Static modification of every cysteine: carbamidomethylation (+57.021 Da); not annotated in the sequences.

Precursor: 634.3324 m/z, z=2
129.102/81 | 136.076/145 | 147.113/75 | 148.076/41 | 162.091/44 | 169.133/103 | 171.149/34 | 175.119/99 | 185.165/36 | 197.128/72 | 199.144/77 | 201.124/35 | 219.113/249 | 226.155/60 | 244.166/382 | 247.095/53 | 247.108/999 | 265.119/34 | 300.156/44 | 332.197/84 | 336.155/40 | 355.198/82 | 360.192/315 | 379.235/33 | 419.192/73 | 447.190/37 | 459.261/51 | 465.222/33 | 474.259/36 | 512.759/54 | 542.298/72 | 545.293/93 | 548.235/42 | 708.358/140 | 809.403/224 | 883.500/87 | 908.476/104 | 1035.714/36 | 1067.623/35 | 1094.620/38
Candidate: [Delta:H(2)C(2)]-YGLVTYATEPK (90%)
Modified residues: an acetaldehyde adduct on the N-terminus
Share of listed intensity explained: 77%
Measured neutral mass: 1266.650 Da
Residues whose order the peaks leave open: Y1-G2, T8-E9
Ions assigned:
mz,ion
129.102,y1-H2O
136.076,immonium Y
147.113,y1
162.091,a1
201.124,int VT
219.113,a2
226.155,y2-H2O
244.166,y2
247.108,b2
265.119,int TY
332.197,a3
336.155,int TYA
355.198,y3-H2O
360.192,b3
459.261,b4
474.259,y4
542.298,b5-H2O
545.293,y5
708.358,y6
809.403,y7
908.476,y8

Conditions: Protease: trypsin. Spectra from Q Exactive.